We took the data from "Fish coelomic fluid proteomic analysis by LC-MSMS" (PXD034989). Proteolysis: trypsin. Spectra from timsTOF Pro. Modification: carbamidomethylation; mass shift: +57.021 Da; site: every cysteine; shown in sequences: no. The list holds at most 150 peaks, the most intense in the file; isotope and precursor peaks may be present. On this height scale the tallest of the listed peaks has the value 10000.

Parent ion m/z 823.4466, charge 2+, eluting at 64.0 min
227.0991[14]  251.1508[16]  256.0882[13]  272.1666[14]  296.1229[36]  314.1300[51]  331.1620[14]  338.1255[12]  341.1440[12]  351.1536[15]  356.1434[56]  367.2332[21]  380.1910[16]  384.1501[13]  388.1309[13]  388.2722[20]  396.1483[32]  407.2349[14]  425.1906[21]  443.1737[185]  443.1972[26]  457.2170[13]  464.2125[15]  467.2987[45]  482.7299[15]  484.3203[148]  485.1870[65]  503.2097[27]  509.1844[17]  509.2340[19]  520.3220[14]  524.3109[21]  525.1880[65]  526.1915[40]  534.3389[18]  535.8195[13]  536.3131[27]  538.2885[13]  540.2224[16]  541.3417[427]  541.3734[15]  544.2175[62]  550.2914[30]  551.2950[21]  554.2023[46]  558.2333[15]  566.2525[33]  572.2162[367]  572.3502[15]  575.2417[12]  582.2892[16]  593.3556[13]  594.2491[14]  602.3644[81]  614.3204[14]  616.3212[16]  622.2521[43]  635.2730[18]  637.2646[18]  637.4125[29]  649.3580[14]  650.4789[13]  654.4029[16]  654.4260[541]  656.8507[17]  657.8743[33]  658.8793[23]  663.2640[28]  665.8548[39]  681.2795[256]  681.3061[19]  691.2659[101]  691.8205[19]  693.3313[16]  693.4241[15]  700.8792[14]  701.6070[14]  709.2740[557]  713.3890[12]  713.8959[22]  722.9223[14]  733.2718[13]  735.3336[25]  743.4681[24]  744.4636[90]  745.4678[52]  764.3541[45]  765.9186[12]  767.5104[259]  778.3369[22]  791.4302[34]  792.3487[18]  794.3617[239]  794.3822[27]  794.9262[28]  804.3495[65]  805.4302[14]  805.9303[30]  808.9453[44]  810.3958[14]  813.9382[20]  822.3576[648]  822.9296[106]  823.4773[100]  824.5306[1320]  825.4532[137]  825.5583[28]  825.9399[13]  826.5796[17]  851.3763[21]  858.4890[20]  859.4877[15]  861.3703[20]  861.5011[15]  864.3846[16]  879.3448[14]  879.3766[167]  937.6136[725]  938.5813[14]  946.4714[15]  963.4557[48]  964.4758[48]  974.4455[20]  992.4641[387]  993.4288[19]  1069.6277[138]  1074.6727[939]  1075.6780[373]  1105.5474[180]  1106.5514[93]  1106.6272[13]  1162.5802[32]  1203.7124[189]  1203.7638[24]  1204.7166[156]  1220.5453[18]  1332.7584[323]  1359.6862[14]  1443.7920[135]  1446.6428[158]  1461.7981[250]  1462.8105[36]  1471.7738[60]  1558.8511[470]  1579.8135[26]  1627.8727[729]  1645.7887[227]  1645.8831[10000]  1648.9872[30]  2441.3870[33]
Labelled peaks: {"484.32": "y4", "541.34": "y5", "654.43": "y6", "767.51": "y7", "937.61": "y9", "1074.67": "y10", "1203.71": "y11", "602.36": "y11++", "1332.76": "y12", "1461.80": "y13", "1558.85": "y14", "314.13": "b3", "443.17": "b4", "572.22": "b5", "709.27": "b6", "879.38": "b8", "992.46": "b9", "1105.55": "b10", "1471.77": "b14", "467.30": "y4-NH3", "524.31": "y5-NH3", "593.36": "y11-H2O++", "657.87": "y12-H2O++", "1443.79": "y13-H2O", "296.12": "b3-H2O", "554.20": "b5-H2O", "691.27": "b6-H2O", "804.35": "b7-H2O", "861.37": "b8-H2O", "974.45": "b9-H2O", "544.22": "a5", "681.28": "a6", "1645.88": "parent", "356.14": "PEE internal", "367.23": "LGPV internal", "380.19": "EHL internal", "388.13": "EEE internal", "396.15": "EEH internal", "485.19": "PEEE internal", "509.23": "EEHL internal", "525.19": "EEEH internal", "526.19": "EEEH internal M+1", "1075.68": "y10 M+1", "1106.55": "b10 M+1", "1204.72": "y11 M+1", "1462.81": "y13 M+1"}
Sequence: SPEEEHLGILGPVLR
Estimated probability: 0.99
Modified residues: none; Monoisotopic mass: 1644.8835 Da; Mass error: -3.0 ppm; Intensity explained: 76%; Bonds covered: 11 of 14; Source protein: Hephaestin (cp, A0A8C9YR00); Position in protein: 433-447; Order not fixed by the main ion series: L7-G8, P12-L14